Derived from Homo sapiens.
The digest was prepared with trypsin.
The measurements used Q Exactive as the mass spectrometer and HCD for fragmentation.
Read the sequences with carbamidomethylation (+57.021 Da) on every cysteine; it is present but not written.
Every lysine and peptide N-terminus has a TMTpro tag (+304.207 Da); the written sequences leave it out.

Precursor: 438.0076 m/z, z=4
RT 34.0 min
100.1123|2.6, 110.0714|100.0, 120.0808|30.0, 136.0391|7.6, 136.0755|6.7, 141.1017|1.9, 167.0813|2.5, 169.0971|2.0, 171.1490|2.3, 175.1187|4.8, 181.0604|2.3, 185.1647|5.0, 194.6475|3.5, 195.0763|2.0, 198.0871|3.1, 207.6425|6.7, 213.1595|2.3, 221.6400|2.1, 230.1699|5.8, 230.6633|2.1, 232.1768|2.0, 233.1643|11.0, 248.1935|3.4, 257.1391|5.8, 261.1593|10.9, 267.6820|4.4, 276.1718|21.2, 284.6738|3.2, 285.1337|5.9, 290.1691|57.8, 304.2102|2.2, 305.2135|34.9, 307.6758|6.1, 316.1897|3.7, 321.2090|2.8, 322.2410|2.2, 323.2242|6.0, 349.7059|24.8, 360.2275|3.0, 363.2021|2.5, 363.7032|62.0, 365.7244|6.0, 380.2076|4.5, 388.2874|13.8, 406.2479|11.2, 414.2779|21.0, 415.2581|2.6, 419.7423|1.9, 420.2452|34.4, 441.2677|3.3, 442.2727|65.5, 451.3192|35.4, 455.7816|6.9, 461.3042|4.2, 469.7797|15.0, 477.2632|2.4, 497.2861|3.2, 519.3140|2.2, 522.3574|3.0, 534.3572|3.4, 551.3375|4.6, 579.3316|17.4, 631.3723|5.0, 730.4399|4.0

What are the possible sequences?
HHFLVVNM(+15.99)K
Chance of being right: 0.98

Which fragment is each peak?
Imm-H = 110.0714, b1 = 442.2727, b3++ = 363.7032, b2++ = 290.1691, y1 = 451.3192, whole tag = 305.2135, b4++ = 420.2452, Imm-F = 120.0808, a1 = 414.2779, b2 = 579.3316, b5++ = 469.7797, internal FL-CO = 233.1643, internal FL = 261.1593, internal HF = 285.1337, internal HF-CO = 257.1391, internal LV-CO = 185.1647, a2 = 551.3375, y2-CH4SO = 534.3572, internal HFLV = 497.2861, internal FLV = 360.2275, internal LV = 213.1595, b6++ = 519.3140, b1++ = 221.6400